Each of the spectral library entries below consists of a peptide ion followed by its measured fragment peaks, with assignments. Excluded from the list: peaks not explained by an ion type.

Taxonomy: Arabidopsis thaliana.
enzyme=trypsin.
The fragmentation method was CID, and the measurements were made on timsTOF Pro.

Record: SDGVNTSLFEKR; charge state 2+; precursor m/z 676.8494
-----
260.095 14 "b3"
303.219 13 "y2"
331.163 21 "a4"
359.159 15 "b4"
414.245 19 "y3-H2O"
432.265 24 "y3"
566.817 17 "y10-H2O(2+)"
633.295 11 "a7"
633.338 11 "y11(2+)"
661.290 12 "b7"
668.343 10 "prec-NH3(2+)"
692.402 13 "y5"
779.438 26 "y6"
977.527 24 "y8-NH3"
994.538 100 "y8"
1150.639 48 "y10"
-----
P(correct): 99%

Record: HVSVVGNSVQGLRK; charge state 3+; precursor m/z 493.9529
-----
292.682 12 "y5-NH3(2+)"
324.163 11 "b3"
390.707 10 "b8(2+)"
405.223 6 "b4-H2O"
423.241 23 "b4"
473.323 15 "y4"
522.299 18 "b5"
579.335 41 "b6"
584.356 19 "y5-NH3"
601.386 100 "y5"
676.344 11 "b7-NH3"
693.385 17 "b7"
700.451 19 "y6"
780.407 47 "b8"
901.542 7 "y8"
941.531 6 "y9-NH3"
958.546 13 "y9"
1057.630 19 "y10"
-----
P(correct): 99%